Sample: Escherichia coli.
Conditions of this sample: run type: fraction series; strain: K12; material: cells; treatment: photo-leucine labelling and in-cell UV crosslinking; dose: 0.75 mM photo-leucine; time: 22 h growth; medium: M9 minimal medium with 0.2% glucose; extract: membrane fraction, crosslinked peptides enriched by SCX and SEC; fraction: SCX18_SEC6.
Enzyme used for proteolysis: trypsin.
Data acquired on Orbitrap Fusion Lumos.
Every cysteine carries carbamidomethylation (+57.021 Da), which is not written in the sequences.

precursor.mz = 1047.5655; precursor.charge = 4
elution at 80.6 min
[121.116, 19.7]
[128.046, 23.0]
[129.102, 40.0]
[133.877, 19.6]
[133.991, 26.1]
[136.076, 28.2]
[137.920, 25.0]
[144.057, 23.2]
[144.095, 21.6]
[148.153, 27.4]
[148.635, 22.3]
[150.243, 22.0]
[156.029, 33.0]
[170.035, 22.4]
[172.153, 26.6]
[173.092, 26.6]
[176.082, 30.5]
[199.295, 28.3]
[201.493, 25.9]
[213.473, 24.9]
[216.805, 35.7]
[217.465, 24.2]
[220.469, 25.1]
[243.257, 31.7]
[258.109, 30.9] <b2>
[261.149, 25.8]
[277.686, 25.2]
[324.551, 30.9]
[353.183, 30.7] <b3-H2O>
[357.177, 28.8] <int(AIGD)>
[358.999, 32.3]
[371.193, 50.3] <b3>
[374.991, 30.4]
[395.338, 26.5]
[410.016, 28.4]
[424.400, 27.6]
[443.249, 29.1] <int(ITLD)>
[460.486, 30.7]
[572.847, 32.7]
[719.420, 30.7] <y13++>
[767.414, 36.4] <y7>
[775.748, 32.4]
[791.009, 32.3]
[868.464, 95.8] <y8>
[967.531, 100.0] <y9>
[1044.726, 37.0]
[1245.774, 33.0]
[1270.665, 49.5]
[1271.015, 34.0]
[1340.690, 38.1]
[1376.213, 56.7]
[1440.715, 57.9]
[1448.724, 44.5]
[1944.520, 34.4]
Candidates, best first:
1. EQIITLDLPKDTEEEAAAVKQAIGDAPFLLVTSASHLPR (60%)